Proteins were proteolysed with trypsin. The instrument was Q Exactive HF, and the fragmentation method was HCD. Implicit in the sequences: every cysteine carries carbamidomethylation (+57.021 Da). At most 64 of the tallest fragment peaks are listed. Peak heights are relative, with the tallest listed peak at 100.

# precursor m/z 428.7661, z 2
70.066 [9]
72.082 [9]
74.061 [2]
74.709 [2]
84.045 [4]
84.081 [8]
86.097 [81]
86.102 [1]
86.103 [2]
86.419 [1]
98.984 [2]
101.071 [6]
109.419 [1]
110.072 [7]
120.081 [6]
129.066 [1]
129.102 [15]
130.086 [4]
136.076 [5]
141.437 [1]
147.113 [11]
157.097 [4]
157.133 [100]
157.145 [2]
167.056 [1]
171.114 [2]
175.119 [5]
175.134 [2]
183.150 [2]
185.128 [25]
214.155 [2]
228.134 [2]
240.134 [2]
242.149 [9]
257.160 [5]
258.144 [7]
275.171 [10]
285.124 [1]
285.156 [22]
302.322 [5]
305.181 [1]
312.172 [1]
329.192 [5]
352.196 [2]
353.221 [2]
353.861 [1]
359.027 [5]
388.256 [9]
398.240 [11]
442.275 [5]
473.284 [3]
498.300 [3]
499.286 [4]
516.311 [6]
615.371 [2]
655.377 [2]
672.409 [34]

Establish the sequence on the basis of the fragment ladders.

Converting the precursor at m/z 428.7661 (2+) to neutral mass gives 855.518 Da.

y-ion ladder, read starting at the C-terminus, from H2O plus a proton (19.018):
y1 147.113: +128.095 = K
y2 275.171: +128.058 = Q
y3 388.256: +113.085 = L/I
y4 516.311: +128.055 = Q
y? 672.409: +156.098 = a gap (could be R, or G + V, in either order)
Last y -> MH+ (whole peptide): 184.12 = a gap (could be A + L/I, in either order)

b ladder, read from the N-terminal end, beginning with a proton (1.007):
b2 185.128: +184.121 = a gap (could be A + L/I, in either order)
b3 242.149: +57.021 = G

Between the cleavages of b 242.149 and y 516.311, by the precursor mass: 99.07 = V

Result: [184.121 Da]GVQLQK, incomplete where a mass is shown. L = Leu or Ile.

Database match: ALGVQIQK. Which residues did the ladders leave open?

184.121 Da is AL, whose residues add up to 184.121.
Whole peptide: calculated 855.518 Da, measured 855.518.

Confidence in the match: very high
Peak labels: 72.082 (immonium V) | 84.045 (immonium Q-NH3) | 84.081 (immonium K-NH3) | 86.097 (immonium L/I) | 101.071 (immonium Q) | 129.102 (y1-H2O) | 130.086 (y1-NH3) | 147.113 (y1) | 157.097 (GV internal) | 157.133 (a2) | 171.114 (LG internal) | 185.128 (b2) | 214.155 (a3) | 228.134 (VQ internal) | 242.149 (b3) | 257.160 (y2-H2O) | 258.144 (y2-NH3) | 275.171 (y2) | 285.156 (GVQ internal) | 388.256 (y3) | 398.240 (LGVQ internal) | 498.300 (y4-H2O) | 499.286 (y4-NH3) | 516.311 (y4) | 655.377 (y6-NH3) | 672.409 (y6)